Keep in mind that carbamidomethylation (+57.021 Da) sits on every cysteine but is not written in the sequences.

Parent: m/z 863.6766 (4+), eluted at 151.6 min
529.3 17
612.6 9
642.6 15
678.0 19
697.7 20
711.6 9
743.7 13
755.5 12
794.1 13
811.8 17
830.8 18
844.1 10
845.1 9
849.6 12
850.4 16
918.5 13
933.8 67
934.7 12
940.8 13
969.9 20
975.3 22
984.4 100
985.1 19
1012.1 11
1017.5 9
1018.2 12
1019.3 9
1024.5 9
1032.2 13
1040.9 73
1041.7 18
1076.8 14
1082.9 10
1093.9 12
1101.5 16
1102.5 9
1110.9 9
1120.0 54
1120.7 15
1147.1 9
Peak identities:
y17 2+	984.4
y18 2+	1040.9
y16 2+	933.8
y20 2+	1120.0
b5	529.3
b10	1101.5
b15 2+	794.1
b10 iso1	1102.5
Best match: ATDLQSIQDEISALTDEIDGISNRTEFNGK[Carbamyl]K (confidence 0.25); something unlisted (confidence 0.75)
Neutral mass: 3450.677 Da

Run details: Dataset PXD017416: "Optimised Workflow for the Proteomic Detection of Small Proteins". The sample originates from Bacillus subtilis subsp. subtilis str. 168. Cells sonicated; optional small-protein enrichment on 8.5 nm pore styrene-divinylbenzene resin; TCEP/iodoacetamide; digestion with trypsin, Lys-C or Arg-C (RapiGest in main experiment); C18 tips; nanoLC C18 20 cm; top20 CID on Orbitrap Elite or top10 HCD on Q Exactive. Sample details: strain: 168 trp+; material: cells; extract: Lys-C digest; method: LTQ Orbitrap Elite, CID. Enzyme: trypsin. Acquired with CID fragmentation. Fragments were measured at unit resolution, so match them within 0.5 m/z.